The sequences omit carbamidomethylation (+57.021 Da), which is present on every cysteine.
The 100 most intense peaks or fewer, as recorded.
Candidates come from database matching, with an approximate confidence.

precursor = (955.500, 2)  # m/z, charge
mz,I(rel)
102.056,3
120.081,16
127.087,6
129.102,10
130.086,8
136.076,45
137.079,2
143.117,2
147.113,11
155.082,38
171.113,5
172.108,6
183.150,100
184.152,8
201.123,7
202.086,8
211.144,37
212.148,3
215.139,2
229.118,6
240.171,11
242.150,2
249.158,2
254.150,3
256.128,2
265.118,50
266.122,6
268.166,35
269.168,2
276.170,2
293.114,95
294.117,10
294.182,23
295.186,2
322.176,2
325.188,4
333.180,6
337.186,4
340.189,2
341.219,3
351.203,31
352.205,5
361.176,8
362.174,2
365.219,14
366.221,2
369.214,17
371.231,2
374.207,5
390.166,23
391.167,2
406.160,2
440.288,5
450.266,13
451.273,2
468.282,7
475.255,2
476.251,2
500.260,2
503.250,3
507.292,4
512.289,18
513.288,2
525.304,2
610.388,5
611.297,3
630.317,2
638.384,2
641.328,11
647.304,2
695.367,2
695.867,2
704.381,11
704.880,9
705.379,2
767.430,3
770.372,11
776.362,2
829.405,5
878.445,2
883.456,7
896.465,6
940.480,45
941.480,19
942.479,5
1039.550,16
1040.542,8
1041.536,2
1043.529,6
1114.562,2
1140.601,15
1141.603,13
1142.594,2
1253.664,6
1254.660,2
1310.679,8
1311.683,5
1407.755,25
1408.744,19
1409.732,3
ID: YEPLPGLTVGLEEFAFK
Assignment confidence: 99%
Backbone bonds with an ion: 13 of 16 | Organism: Neurospora crassa
Marked peaks: 102.06 is imm(E), 120.08 is imm(F), 127.09 is PG-CO internal, 129.10 is y1-H2O, 130.09 is y1-NH3, 136.08 is imm(Y), 137.08 is imm(Y)+i, 143.12 is GL-CO internal, 147.11 is y1, 155.08 is PG internal, 171.11 is GL internal, 183.15 is PL-CO internal, 184.15 is PL-CO internal+i, 201.12 is TV internal, 211.14 is PL internal, 212.15 is PL internal+i, 215.14 is LT internal, 265.12 is a2, 266.12 is a2+i, 268.17 is LPG internal, 269.17 is LPG internal+i, 276.17 is y2-H2O, 293.11 is b2, 294.12 is b2+i, 294.18 is y2, 295.19 is y2+i, 322.18 is EPL-H2O internal, 340.19 is EPL internal, 362.17 is a3, 365.22 is y3, 366.22 is y3+i, 369.21 is PGLT internal, 371.23 is GLTV internal, 390.17 is b3, 391.17 is b3+i, 406.16 is EEF internal, 468.28 is PGLTV internal, 475.26 is a4, 503.25 is b4, 512.29 is y4, 513.29 is y4+i, 525.30 is PGLTVG internal, 641.33 is y5, 695.37 is y13-H2O^2, 695.87 is y13-H2O^2+i, 704.38 is y13^2, 704.88 is y13^2+i, 705.38 is y13^2+2i, 770.37 is y6, 883.46 is y7, 940.48 is y8, 941.48 is y8+i, 942.48 is y8+2i, 1039.55 is y9, 1140.60 is y10, 1141.60 is y10+i, 1407.76 is y13

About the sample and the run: Sample from Neurospora crassa. Sample details: strain: FGSC 2489; genotype: wild type; medium: Vogel's salts, pre-grown on 2% sucrose; treatment: D-galacturonic acid + L-rhamnose; dose: 1 mM each; time: 2 minute. Enzyme used for proteolysis: trypsin. Data were collected on Q Exactive.